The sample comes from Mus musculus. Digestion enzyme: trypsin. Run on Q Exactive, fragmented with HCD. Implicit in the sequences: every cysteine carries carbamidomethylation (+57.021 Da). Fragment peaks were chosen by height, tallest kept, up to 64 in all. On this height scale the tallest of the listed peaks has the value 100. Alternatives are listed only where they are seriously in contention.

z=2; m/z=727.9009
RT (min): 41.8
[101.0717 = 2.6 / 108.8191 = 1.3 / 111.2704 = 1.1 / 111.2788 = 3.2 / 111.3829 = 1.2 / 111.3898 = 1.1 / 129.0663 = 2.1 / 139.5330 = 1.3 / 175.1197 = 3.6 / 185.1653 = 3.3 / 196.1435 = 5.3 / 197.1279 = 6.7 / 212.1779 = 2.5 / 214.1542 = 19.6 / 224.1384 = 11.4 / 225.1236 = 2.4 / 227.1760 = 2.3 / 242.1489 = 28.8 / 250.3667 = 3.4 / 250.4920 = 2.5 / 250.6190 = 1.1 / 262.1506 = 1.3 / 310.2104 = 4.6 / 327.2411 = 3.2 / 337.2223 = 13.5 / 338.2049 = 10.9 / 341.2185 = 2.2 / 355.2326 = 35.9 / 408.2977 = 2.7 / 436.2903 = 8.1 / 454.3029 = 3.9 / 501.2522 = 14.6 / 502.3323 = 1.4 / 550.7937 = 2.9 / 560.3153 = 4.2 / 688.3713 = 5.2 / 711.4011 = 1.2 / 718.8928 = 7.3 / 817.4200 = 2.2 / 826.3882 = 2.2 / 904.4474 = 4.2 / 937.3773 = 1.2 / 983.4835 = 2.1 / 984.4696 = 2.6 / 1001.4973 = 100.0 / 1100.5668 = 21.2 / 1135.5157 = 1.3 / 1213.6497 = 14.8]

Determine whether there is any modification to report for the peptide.
No.

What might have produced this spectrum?
QLIVPSEQGGALSR
Reliability: confident

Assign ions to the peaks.
a1 = 101.0717 | int. GA = 129.0663 | y1 = 175.1197 | int. VP = 197.1279 | a2 = 214.1542 | b2-H2O = 224.1384 | b2-NH3 = 225.1236 | int. LI = 227.1760 | b2 = 242.1489 | y2 = 262.1506 | int. IVP = 310.2104 | a3 = 327.2411 | b3-H2O = 337.2223 | b3-NH3 = 338.2049 | b3 = 355.2326 | b4-H2O = 436.2903 | b4 = 454.3029 | y10++ = 501.2522 | y11++ = 550.7937 | y6 = 560.3153 | y7 = 688.3713 | precursor-H2O++ = 718.8928 | y8 = 817.4200 | y9 = 904.4474 | y10-H2O = 983.4835 | y10-NH3 = 984.4696 | y10 = 1001.4973 | y11 = 1100.5668 | y12 = 1213.6497

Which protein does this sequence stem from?
AP-3 complex subunit beta-2 (Ap3b2, Q9JME5), residues 584 to 597.

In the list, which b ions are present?
b2, b3 and b4.

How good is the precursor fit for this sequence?
The calculated value is m/z 727.9017, and the resulting error is -1.1 ppm.